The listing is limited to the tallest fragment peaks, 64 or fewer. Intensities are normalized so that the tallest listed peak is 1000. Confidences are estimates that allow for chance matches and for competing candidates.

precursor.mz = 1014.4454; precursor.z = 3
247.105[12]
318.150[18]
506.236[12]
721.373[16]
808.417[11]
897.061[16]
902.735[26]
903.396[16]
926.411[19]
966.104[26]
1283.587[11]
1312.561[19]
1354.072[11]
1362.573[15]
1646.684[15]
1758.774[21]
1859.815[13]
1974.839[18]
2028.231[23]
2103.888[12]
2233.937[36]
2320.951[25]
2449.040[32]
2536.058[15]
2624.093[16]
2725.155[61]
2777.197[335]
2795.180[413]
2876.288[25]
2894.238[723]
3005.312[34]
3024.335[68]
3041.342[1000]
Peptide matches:
1) IDANFFKFDGMDDELTDQMSKSSTAVE	0.90
Modified residues: none
Bond coverage: 10 of 26
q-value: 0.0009
Species: Caenorhabditis elegans
Observed mass: 3040.314 Da
Interpreted peaks:
506.236 → y5
721.373 → y7
808.417 → y8
1283.587 → y12
1354.072 → b24-17(2+)
1362.573 → b24(2+)
1758.774 → b15
1859.815 → b16
1974.839 → b17
2233.937 → b19
2320.951 → b20
2449.040 → b21
2536.058 → b22
2725.155 → y24-17
2777.197 → b25-18
2795.180 → b25
2876.288 → b26-18
2894.238 → b26

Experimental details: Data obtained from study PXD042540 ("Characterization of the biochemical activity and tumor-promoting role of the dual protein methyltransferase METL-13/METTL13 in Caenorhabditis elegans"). Sample from Caenorhabditis elegans. Proteins were digested with Glu-C.